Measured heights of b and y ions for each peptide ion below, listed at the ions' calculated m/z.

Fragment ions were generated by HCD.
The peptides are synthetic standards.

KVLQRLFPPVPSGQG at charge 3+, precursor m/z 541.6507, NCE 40
204.10 11 y2
228.17 4 b2
261.12 4 y3
341.25 2 b3
369.75 5 b6^2
443.29 40 b7^2
445.20 19 y5
469.31 4 b4
491.81 100 b8^2
540.34 79 b9^2
589.87 43 b10^2
625.41 8 b5
638.40 4 b11^2
738.50 6 b6
885.57 45 b7
982.62 12 b8
1079.67 2 b9
1178.74 18 b10

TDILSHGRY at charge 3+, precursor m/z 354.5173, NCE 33
182.08 7 y1
217.08 9 b2
266.63 32 y4^2
310.15 24 y5^2
338.18 6 y2
366.69 14 y6^2
395.20 42 y3
423.24 3 y7^2
532.26 34 y4
619.29 100 y5
732.38 50 y6

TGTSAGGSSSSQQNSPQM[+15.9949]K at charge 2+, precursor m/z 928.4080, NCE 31
147.11 6 y1
294.15 18 y2
418.19 13 b5
519.26 100 y4
606.29 29 y5
720.33 28 y6
848.39 15 y7
976.45 15 y8
1063.48 23 y9
1150.52 26 y10
1237.55 25 y11
1324.58 21 y12
1337.56 14 b15
1381.60 25 y13
1438.62 53 y14
1509.66 17 y15

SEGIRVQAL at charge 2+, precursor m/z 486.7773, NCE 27
132.10 18 y1
203.14 19 y2
217.08 38 b2
272.15 1 b5^2
274.10 10 b3
321.68 1 b6^2
331.20 2 y3
378.74 1 y7^2
385.71 5 b7^2
387.19 1 b4
421.23 5 b8^2
543.29 6 b5
586.37 16 y5
642.36 6 b6
699.45 6 y6
756.47 100 y7
770.42 31 b7
841.45 23 b8
885.52 2 y8

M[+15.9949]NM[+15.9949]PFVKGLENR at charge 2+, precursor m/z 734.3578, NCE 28
175.12 7 y1
262.09 31 b2
289.16 23 y2
409.12 43 b3
418.20 11 y3
530.30 21 y9^2
588.31 56 y5
603.82 24 y10^2
653.24 7 b5
660.84 10 y11^2
716.40 35 y6
752.31 10 b6
815.47 17 y7
962.54 7 y8
1059.59 100 y9
1179.55 9 b10
1206.63 8 y10

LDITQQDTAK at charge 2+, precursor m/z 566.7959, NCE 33
147.11 48 y1
218.15 7 y2
229.12 59 b2
319.20 13 y3
342.20 7 b3
345.67 2 y6^2
396.20 9 y7^2
434.22 16 y4
443.25 7 b4
452.74 6 y8^2
510.25 3 y9^2
562.28 27 y5
571.31 4 b5
690.34 39 y6
699.37 25 b6
791.39 100 y7
904.47 36 y8
1019.50 34 y9